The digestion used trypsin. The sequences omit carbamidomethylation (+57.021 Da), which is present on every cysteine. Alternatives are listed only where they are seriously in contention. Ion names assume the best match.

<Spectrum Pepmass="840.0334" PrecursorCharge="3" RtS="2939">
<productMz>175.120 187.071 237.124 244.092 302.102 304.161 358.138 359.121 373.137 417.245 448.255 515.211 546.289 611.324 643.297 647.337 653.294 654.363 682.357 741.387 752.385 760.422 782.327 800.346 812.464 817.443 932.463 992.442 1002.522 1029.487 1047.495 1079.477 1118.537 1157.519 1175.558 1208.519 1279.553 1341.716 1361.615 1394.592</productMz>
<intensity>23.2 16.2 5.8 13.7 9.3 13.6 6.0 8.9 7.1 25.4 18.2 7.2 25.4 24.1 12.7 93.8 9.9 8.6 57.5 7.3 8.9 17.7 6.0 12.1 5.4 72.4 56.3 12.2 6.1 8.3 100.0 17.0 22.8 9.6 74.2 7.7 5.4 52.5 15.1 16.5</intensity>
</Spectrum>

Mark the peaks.
175.12 -> y(1) | 304.16 -> y(2) | 417.25 -> y(3) | 546.29 -> y(4) | 647.34 -> y(5) | 760.42 -> y(6) | 817.44 -> y(7) | 932.46 -> y(8) | 1047.50 -> y(9) | 1118.54 -> y(10) | 1175.56 -> y(11) | 1361.62 -> y(13) | 515.21 -> b(6) | 800.35 -> b(9) | 1029.49 -> y(9)-18 | 653.29 -> b(8)-18 | 782.33 -> b(9)-18 | 187.07 -> internal GE | 244.09 -> internal EGG | 302.10 -> internal GED | 359.12 -> internal GEDG | 373.14 -> internal AGED

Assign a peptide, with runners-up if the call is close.
AAAGEDGVEGGGADGEGADDGLTELER - 0.99

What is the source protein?
RTT106 protein (rtt106, A0A8S9A1S6), residues 380 to 406.

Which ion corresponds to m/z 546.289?
At m/z 546.289 the ion is y(4), which denotes the last 4 residues (ELER), charge 1+.

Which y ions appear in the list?
y1, y2, y3, y4, y5, y6, y7, y8, y9, y10, y11 and y13.